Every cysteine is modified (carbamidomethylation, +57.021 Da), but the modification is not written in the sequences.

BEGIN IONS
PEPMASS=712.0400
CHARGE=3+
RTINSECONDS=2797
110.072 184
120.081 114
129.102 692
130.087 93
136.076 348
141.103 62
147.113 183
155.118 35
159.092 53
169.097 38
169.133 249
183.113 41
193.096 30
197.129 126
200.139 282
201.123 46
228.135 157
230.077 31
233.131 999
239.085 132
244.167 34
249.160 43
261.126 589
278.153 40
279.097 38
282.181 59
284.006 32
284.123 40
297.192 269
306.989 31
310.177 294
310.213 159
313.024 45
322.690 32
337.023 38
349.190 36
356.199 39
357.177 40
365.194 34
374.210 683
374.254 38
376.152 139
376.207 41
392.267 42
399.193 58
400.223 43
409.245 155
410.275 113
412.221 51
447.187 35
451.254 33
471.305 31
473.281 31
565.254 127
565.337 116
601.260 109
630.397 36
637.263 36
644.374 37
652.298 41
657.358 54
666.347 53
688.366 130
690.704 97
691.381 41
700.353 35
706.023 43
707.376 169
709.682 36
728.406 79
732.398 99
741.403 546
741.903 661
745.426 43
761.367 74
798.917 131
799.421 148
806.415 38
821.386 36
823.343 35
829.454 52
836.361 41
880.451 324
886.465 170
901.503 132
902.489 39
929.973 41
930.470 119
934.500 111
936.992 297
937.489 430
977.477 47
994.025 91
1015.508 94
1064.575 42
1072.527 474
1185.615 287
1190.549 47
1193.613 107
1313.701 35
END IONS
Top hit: [+42.0106]-M[+15.9949]FQKVEKIGEGTYGVVYK - high, 90%
Chemical formula: C98H152N22O29S
Calculated monoisotopic mass: 2133.0816 Da
Bond coverage: 11 of 17
Protein match: Cyclin-dependent kinase 3 (CDK3, Q00526)
Species: Homo sapiens
Residues the ladder does not order: M1-E6, G14-V15
Identified fragments:
imm F: 120.081
y1-H2O: 129.102
y1-NH3: 130.087
imm Y: 136.076
y1: 147.113
y2: 310.177
y3: 409.245
y5: 565.337
y12 2+: 657.358
prec-CH4SO 3+: 690.704
prec-H2O 3+: 706.023
y6: 728.406
b6: 821.386
y7: 829.454
y8: 886.465
y9: 1015.508
y10: 1072.527
y11: 1185.615
y12: 1313.701

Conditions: Material from Homo sapiens was analysed. Acquired with HCD fragmentation.